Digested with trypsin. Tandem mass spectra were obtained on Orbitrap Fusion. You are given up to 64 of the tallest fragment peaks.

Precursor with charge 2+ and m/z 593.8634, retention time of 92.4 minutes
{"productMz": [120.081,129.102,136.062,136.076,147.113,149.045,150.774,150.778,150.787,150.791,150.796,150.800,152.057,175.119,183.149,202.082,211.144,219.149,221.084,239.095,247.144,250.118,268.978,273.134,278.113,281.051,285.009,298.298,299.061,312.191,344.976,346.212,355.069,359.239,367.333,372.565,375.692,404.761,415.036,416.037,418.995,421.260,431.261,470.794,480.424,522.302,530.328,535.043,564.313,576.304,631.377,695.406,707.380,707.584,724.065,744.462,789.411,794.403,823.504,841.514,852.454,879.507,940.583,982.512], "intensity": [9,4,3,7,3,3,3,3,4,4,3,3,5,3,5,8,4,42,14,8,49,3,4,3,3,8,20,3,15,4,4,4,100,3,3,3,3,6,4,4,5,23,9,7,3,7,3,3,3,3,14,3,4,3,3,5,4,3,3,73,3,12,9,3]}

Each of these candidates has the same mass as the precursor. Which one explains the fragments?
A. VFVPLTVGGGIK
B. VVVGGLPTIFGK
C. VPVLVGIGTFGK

A - VFVPLTVGGGIK.

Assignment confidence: 99%
Peak assignments: 120.08 Imm-F | 129.10 y1-H2O | 147.11 y1 | 183.15 internal PL-CO | 211.14 internal PL | 219.15 a2 | 247.14 b2 | 312.19 internal PLT | 346.21 b3 | 421.26 y9^2 | 431.26 y5 | 470.79 y10^2 | 530.33 y6 | 631.38 y7 | 744.46 y8 | 823.50 y9-H2O | 841.51 y9 | 940.58 y10